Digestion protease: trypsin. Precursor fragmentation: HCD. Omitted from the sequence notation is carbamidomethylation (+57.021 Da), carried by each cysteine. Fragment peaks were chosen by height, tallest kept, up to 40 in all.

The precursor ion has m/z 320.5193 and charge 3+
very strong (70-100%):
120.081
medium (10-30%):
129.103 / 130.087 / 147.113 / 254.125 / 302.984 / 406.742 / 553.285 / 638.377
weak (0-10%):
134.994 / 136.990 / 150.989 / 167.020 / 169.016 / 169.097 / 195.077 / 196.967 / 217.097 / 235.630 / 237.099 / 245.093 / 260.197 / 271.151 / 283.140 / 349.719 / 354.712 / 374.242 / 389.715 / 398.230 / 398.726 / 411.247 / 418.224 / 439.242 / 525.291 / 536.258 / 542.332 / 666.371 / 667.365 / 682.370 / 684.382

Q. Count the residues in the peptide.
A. 8 amino acid residues.

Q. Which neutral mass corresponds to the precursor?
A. It comes to 958.536 Da, via (m/z − 1.00728) × 3.

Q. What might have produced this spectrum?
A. FNRPANLK
Confidence: confident

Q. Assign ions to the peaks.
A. 120.081: F immonium, 129.103: y1-18, 130.087: y1-17, 147.113: y1, 169.097: internal PA, 245.093: b2-17, 260.197: y2, 271.151: internal NR, 283.140: internal PAN, 349.719: y6^2, 374.242: y3, 398.230: y7-17^2, 406.742: y7^2, 418.224: b3, 439.242: internal NRPA, 542.332: y5

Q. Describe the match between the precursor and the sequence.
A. Theoretical m/z 320.5189; mass error +1.3 ppm.